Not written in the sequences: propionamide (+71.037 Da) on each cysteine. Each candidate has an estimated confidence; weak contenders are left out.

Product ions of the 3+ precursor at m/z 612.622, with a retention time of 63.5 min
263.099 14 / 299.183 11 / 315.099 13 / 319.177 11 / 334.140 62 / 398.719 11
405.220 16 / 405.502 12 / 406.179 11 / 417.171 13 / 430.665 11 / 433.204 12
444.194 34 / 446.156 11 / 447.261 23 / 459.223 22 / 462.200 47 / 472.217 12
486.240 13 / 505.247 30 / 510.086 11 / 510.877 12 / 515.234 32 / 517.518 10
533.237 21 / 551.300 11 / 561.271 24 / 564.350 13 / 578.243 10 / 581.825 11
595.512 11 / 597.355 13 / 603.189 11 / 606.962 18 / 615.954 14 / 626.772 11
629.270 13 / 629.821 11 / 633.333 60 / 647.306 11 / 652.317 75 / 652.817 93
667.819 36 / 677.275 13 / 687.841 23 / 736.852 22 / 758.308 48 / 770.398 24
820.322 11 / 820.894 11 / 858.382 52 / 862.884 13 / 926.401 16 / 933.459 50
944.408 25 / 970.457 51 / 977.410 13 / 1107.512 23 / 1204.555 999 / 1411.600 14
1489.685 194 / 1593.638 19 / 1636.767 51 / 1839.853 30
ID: AGAFDAVPCYHWSVGGK [99%]
Calculated monoisotopic mass: 1834.8461 Da
Backbone bonds with an ion: 10 of 16
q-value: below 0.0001
From protein: Monofunctional C1-tetrahydrofolate synthase, mitochondrial (MTHFD1L, Q6UB35)
Organism: Homo sapiens
Precursor neutral mass: 1834.844 Da
Residues the ladder does not order: A1-A3, S13-K17
Annotated peaks: int. AFD = 334.140, b5-18 = 444.194, y5 = 447.261, b5 = 462.200, b6-18 = 515.234, b6 = 533.237, y6 = 633.333, y11^2+ = 652.317, y11^2+ isotope = 652.817, y12^2+ = 687.841, int. PCYHW = 758.308, y7 = 770.398, y8 = 933.459, y9 = 1107.512, y10 = 1204.555, y13 = 1489.685, y14 = 1636.767

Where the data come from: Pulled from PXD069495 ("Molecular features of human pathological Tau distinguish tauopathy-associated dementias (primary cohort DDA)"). Sample from Homo sapiens. Experimental condition: material: cerebral cortex; clinical group: chronic traumatic encephalopathy; extract: sarkosyl-insoluble fraction. enzyme=trypsin. The mass spectrometer was timsTOF Pro.